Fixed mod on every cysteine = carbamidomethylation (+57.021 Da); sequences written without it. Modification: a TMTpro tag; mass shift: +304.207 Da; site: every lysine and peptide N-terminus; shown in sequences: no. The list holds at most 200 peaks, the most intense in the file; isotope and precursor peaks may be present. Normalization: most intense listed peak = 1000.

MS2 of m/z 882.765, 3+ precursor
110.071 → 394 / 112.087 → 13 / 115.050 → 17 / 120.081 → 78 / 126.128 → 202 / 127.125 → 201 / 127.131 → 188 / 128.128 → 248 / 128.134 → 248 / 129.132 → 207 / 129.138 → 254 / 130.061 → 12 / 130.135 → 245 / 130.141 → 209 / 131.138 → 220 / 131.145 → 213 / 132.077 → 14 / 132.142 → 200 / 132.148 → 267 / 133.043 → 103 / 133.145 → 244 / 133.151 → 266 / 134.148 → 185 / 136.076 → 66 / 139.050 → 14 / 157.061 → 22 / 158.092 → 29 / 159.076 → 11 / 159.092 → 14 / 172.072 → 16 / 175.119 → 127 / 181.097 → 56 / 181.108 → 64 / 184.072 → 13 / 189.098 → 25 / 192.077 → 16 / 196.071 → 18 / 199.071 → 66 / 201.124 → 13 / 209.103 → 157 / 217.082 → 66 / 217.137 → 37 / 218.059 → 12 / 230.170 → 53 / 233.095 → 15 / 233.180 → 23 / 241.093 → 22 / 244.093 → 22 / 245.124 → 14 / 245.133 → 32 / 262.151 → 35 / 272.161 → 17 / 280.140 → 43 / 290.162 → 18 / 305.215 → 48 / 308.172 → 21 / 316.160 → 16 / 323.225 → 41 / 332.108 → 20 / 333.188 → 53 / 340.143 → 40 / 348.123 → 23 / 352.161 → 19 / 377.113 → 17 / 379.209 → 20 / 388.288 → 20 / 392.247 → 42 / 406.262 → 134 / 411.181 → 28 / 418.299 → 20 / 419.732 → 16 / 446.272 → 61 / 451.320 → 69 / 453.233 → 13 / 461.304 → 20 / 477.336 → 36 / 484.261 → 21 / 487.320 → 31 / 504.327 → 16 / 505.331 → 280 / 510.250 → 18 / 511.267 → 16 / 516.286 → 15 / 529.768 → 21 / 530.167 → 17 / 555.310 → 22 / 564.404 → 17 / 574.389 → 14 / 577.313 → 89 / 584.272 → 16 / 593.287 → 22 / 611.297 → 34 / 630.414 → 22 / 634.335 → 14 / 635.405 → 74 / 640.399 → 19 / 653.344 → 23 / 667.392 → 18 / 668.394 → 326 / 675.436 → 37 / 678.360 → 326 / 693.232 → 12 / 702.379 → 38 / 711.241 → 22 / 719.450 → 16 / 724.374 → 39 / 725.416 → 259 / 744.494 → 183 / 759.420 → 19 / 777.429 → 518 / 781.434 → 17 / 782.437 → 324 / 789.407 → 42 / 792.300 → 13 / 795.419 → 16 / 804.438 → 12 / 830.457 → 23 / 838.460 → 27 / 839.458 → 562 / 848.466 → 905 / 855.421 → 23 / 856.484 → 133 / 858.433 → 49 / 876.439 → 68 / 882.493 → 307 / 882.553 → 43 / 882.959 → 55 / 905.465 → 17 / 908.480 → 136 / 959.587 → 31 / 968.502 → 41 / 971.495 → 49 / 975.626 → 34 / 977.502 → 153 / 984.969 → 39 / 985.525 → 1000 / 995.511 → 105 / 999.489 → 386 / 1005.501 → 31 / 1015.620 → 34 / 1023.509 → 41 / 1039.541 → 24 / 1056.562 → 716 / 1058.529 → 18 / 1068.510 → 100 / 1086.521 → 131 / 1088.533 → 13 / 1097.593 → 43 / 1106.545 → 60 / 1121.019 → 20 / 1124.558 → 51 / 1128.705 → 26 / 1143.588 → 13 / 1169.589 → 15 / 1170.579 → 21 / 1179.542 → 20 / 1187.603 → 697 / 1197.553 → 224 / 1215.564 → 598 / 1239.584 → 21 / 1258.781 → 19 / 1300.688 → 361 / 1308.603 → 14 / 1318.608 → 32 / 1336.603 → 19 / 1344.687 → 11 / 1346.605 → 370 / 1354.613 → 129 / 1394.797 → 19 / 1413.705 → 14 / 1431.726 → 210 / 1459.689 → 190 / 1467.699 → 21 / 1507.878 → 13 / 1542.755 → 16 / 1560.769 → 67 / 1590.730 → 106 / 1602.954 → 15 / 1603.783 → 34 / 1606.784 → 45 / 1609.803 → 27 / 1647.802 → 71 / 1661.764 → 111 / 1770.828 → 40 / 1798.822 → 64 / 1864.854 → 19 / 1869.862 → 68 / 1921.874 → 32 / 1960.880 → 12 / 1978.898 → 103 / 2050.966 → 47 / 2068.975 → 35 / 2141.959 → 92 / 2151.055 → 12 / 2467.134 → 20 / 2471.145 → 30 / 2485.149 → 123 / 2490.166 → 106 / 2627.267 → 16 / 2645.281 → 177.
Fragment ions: 175.119 is y1; 262.151 is y2; 333.188 is y3; 446.272 is y4; 577.313 is y5; 678.360 is y6; 777.429 is y7; 848.466 is y8; 985.525 is y9; 1056.562 is y10; 1187.603 is y11; 1300.688 is y12; 1431.726 is y13; 1560.769 is y14; 1647.802 is y15; 1864.854 is y17; 1921.874 is y18; 1978.898 is y19; 2141.959 is y20; 1121.019 is y21²⁺; 406.262 is b1; 505.331 is b2; 668.394 is b3; 725.416 is b4; 782.437 is b5; 839.458 is b6; 999.489 is b7; 1086.521 is b8; 1215.564 is b9; 1346.605 is b10; 1459.689 is b11; 1590.730 is b12; 1661.764 is b13; 1798.822 is b14; 1869.862 is b15; 984.969 is b16²⁺; 158.092 is y1-NH3; 245.124 is y2-NH3; 316.160 is y3-NH3; 759.420 is y7-H2O; 830.457 is y8-H2O; 968.502 is y9-NH3; 484.261 is y9-H2O²⁺; 1039.541 is y10-NH3; 1169.589 is y11-H2O; 1170.579 is y11-NH3; 1413.705 is y13-H2O; 1542.755 is y14-H2O; 1960.880 is y19-H2O; 487.320 is b2-H2O; 1068.510 is b8-H2O; 1197.553 is b9-H2O; 477.336 is a2; 640.399 is a3; 971.495 is a7; 1058.529 is a8; 1318.608 is a10; 1770.828 is a14; 115.050 is internal GG; 159.076 is internal AS; 172.072 is internal GGG; 181.108 is internal AH-CO; 199.071 is internal SE-H2O; 201.124 is internal VT; 209.103 is internal AH; 217.082 is internal SE; 217.137 is internal ML-CO; 218.059 is internal GC; 233.095 is internal TM; 245.133 is internal ML; 272.161 is internal AVT; 280.140 is internal AHA; 308.172 is internal HAV; 340.143 is internal MAH; 348.123 is internal SEM; 377.113 is internal CSE; 379.209 is internal AHAV; 411.181 is internal MAHA; 110.071 is Imm-H; 112.087 is Imm-R-NH3; 133.043 is Imm-C(cam); 136.076 is Imm-Y; 305.215 is whole tag; 126.128 is reporter; 127.125 is reporter; 127.131 is reporter; 128.128 is reporter; 128.134 is reporter; 129.132 is reporter; 129.138 is reporter; 130.135 is reporter; 130.141 is reporter; 131.138 is reporter; 131.145 is reporter; 132.142 is reporter; 132.148 is reporter; 133.145 is reporter; 133.151 is reporter; 134.148 is reporter
Ranked matches:
* TVYGGGCSEMLMAHAVTMLASR: very strong
Theoretical neutral mass: 2645.2759 Da
Backbone bonds with an ion: 21 of 21
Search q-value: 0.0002
Protein's organism: Rattus norvegicus
Stretches of unproven order: none

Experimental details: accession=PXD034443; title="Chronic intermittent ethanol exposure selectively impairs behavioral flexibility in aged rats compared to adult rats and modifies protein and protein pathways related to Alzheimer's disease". The sample was sourced from Rattus norvegicus. The digestion used trypsin. MS instrument: Q Exactive HF.